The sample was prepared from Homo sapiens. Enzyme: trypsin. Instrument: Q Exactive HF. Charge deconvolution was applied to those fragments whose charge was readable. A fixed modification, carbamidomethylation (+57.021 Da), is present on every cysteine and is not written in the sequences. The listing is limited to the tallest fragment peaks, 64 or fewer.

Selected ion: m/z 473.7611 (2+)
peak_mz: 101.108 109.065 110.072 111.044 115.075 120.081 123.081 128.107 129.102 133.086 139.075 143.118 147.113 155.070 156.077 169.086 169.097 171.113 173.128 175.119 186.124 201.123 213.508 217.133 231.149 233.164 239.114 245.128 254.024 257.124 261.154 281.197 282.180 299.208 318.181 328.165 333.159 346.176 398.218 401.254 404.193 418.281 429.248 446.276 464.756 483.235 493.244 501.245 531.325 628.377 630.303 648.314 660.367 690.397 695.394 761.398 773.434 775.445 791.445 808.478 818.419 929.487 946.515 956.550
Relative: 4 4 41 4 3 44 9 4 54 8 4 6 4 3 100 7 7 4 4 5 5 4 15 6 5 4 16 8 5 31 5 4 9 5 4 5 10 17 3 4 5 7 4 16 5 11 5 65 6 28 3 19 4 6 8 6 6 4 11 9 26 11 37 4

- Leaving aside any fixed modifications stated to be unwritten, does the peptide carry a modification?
  No, none to report.

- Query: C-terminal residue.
  H, histidine.

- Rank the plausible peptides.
  KGLFPFTH
How sure: 99%

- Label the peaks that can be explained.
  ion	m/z
y1+	156.08
y4+	501.25
imm F	120.08
imm H	110.07
p+	946.52
y2+	257.12
y7+	818.42
y5+	648.31
internal PFT	346.18
y2-H2O+	239.11
b4+	446.28
b7+	791.45
y4-H2O+	483.24
b3-NH3+	282.18
internal FP	245.13
a4+	418.28
b2-NH3+	169.10
internal GL-CO	143.12
b6+	690.40
b7-H2O+	773.43
internal FP-CO	217.13
y6+	761.40
b2+	186.12
y3+	404.19
internal PFT-H2O	328.17
p-H2O++	464.76
internal FPFT	493.24
b3+	299.21
internal GL	171.11
b4-NH3+	429.25
internal GLF	318.18
b3-H2O+	281.20
a1+	101.11
y5-H2O+	630.30